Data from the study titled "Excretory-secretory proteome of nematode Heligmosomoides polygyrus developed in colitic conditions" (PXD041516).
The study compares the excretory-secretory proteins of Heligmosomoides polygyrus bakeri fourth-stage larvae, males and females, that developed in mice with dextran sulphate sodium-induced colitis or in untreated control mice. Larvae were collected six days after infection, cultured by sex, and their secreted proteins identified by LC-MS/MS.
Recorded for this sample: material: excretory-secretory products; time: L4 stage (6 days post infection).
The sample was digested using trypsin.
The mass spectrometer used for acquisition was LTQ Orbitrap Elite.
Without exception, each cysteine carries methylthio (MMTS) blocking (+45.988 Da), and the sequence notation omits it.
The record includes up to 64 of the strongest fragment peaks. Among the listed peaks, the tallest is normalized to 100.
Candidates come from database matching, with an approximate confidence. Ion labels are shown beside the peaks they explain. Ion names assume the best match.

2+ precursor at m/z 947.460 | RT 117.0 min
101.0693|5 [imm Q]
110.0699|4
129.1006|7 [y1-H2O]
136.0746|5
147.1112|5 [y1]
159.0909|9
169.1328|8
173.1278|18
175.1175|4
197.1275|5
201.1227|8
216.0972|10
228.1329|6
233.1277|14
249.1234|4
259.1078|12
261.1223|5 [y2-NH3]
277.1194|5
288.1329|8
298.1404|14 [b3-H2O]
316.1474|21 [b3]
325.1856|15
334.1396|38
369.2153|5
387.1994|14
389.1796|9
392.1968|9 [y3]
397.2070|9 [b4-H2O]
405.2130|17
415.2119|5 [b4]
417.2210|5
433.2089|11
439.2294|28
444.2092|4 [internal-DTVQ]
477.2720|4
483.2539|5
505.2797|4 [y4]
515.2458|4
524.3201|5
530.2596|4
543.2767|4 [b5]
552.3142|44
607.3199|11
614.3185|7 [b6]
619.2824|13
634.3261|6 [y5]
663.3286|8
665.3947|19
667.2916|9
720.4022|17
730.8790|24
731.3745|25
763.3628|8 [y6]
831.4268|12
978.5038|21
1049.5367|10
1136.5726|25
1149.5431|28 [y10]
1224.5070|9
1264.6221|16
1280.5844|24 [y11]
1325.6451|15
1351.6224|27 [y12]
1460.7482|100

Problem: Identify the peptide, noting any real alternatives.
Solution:
1. VDTVQAMGDTIEEINMK (prob. 0.90)

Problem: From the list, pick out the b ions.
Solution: b3, b4, b5 and b6.